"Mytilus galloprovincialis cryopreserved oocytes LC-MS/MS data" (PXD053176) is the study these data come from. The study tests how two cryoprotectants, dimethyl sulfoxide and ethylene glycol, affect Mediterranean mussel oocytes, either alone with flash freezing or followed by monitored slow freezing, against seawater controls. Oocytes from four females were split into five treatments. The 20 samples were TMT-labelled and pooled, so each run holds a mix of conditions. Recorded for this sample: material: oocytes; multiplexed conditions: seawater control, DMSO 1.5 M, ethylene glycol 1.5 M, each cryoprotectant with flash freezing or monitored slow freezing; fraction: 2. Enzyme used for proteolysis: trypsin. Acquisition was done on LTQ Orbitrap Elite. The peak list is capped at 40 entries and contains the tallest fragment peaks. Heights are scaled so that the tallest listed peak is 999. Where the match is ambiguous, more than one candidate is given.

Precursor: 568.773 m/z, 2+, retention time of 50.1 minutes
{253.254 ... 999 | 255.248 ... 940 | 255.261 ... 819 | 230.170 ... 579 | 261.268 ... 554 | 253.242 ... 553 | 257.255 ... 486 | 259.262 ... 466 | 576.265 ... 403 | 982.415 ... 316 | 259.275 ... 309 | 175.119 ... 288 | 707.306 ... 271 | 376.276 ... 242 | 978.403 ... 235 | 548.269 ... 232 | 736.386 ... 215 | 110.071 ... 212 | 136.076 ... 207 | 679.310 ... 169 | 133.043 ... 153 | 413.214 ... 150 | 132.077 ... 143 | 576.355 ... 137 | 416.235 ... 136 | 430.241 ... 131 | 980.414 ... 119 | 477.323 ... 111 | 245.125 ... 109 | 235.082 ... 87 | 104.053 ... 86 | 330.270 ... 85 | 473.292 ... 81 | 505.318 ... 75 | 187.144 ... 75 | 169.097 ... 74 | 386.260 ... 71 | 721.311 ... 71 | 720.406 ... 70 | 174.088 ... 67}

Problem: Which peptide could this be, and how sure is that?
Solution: [TMT6plex]-GEC[Carbamidomethyl]MPASR (98%)

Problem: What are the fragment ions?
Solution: {"175.119": "y1", "430.241": "y4", "721.311": "y6", "416.235": "b2", "576.265": "b3", "707.306": "b4", "245.125": "y2-17", "413.214": "y4-17", "548.269": "a3", "679.310": "a4", "104.053": "Imm-M", "133.043": "Imm-C(cam)", "230.170": "tag ion"}

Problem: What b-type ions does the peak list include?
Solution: b2, b3 and b4.

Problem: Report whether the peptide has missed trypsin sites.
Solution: Zero.

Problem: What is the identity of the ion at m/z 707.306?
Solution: The m/z 707.306 peak is b4, meaning the first 4 residues (GECM), charge 1+.